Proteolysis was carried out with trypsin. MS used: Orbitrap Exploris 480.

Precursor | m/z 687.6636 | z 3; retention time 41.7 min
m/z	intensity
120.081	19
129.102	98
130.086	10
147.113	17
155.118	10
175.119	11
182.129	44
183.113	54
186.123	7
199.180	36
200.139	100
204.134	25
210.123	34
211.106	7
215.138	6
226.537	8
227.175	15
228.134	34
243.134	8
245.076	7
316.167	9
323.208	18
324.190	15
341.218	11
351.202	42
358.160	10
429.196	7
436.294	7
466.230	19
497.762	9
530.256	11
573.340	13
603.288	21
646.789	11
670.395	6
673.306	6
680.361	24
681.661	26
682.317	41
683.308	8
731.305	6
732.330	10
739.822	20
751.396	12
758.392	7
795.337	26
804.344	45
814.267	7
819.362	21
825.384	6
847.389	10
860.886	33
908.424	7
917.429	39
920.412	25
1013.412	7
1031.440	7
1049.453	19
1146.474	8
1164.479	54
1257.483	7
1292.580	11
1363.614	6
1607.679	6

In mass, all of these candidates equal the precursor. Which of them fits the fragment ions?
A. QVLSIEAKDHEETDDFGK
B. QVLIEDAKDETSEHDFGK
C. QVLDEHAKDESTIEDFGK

Choose B, QVLIEDAKDETSEHDFGK. The matched b and y ions number 9 for A, 20 for B and 8 for C.

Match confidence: near certain
Annotation: a2 = 200.139, y1-H2O = 129.102, y10 = 1164.479, y14^2 = 804.344, y3 = 351.202, y16^2 = 917.429, int. LI-CO = 199.180, b2 = 228.134, b2-H2O = 210.123, y15^2 = 860.886, prec-H2O^3 = 681.661, y14-H2O^2 = 795.337, y8 = 920.412, y2 = 204.134, b6-H2O = 680.361, y7 = 819.362, y5 = 603.288, y13^2 = 739.822, y9 = 1049.453, y4 = 466.230, imm(F) = 120.081, b3-H2O = 323.208, y1 = 147.113, b3-NH3 = 324.190, int. LI = 227.175, b7-H2O = 751.396, y11 = 1292.580, b3 = 341.218, y11^2 = 646.789, y1-NH3 = 130.086, y6-NH3^2 = 358.160, y6 = 732.330, b9-H2O^2 = 497.762, y10-H2O = 1146.474, int. IE = 243.134, b2-NH3 = 211.106, y16-H2O^2 = 908.424, int. ED = 245.076, int. IEDA = 429.196, b4-H2O = 436.294, y2-H2O = 186.123, y9-H2O = 1031.440, y13-NH3^2 = 731.305, y14 = 1607.679, y12 = 1363.614, int. IE-CO = 215.138, y12-H2O^2 = 673.306